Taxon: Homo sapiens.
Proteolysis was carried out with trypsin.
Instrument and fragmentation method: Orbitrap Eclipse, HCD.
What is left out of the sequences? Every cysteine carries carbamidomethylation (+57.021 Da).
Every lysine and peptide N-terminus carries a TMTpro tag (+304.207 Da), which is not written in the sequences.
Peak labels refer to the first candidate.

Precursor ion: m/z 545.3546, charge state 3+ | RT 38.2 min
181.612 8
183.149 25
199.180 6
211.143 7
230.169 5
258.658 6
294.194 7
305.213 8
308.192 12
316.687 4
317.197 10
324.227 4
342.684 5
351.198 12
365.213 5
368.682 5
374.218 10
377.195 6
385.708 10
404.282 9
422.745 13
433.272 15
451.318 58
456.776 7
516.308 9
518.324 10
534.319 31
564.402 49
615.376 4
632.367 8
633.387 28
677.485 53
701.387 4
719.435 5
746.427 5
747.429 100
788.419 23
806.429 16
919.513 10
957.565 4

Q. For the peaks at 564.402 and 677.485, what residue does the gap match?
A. The difference is 113.083, which corresponds to leucine or isoleucine (L/I), residue mass 113.084.

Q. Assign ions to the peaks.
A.
183.149 int(PI-CO)
211.143 int(PI)
305.213 cleaved tag
324.227 int(PIL)
433.272 b1
451.318 y1
516.308 b2-H2O
534.319 b2
564.402 y2
615.376 b3-H2O
633.387 b3
677.485 y3
719.435 a4
747.429 b4
957.565 b6

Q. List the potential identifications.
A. QTVNPILIK - 99%

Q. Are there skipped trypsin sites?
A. Zero missed sites.